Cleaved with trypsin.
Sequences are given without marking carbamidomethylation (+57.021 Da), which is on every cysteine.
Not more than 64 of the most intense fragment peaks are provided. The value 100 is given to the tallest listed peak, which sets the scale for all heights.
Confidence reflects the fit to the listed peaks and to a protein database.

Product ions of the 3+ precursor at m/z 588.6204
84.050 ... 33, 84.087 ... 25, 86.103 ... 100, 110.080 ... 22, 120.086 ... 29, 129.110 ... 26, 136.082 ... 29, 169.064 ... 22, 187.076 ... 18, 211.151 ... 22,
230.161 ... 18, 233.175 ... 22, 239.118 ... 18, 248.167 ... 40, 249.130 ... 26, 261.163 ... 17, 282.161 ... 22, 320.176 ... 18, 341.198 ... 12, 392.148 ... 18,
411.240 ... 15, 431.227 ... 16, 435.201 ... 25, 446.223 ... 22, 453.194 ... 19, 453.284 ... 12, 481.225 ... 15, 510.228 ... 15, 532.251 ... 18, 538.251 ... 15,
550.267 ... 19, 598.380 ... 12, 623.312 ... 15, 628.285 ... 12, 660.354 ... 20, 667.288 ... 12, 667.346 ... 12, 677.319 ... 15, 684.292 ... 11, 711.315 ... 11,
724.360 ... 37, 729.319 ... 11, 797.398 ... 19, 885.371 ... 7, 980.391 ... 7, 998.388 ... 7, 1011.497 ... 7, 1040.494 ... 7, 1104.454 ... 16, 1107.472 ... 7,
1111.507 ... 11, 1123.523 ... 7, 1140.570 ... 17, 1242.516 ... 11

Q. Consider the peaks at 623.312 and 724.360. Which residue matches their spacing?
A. Here the gap is 101.048, a match for threonine (T) with its residue mass of 101.048.

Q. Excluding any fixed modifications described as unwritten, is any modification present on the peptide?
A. Yes. Reportable: oxidation on M12.

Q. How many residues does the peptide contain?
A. The peptide has 15 residues.

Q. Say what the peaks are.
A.
b2-H2O: 169.064
b2: 187.076
y2-H2O: 230.161
y2: 248.167
y7++: 431.227
y4-CH4SO: 446.223
y4: 510.228
y9++: 538.251
y5: 623.312
y6-CH4SO: 660.354
y11-H2O++: 667.288
y6: 724.360
b9: 1040.494
b10-H2O: 1123.523
y10-CH4SO: 1140.570

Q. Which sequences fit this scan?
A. EGLLFEDVHTIM[+15.9949]DTK
Estimated confidence: 99%

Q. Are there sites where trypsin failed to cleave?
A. No, none.

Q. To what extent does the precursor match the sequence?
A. Theoretical m/z = 588.6222, thus error = -3.0 ppm.

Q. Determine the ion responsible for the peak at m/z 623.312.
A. Assignment for m/z 623.312: y5, i.e. the last 5 residues (IMDTK), charge 1+.